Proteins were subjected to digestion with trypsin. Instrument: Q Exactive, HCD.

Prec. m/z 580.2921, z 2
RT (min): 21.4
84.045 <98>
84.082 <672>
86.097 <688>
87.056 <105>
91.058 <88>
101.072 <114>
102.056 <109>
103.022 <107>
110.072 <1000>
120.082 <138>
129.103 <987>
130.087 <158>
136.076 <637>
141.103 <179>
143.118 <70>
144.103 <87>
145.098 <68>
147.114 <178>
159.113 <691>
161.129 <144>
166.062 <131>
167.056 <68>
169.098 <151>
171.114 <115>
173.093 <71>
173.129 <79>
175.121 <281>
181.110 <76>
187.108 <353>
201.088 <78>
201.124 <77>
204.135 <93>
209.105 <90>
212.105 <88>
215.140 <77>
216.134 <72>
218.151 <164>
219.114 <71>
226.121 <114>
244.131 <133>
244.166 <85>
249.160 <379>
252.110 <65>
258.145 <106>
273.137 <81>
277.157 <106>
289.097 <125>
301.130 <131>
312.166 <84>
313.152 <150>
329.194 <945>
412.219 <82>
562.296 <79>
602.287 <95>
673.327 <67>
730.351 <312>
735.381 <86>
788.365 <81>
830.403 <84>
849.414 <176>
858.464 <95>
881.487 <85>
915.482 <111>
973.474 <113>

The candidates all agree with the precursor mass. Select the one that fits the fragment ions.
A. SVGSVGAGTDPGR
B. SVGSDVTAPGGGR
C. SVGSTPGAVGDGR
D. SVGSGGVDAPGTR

SVGSVGAGTDPGR, option A.

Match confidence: 99%
Assigned peaks: 159.113 [a2], 169.098 [b2-H2O], 175.121 [y1], 187.108 [b2], 216.134 [a3], 226.121 [b3-H2O], 244.131 [b3], 312.166 [y3-NH3], 313.152 [b4-H2O], 329.194 [y3], 412.219 [b5-H2O], 602.287 [y6], 673.327 [y7], 730.351 [y8], 973.474 [y11]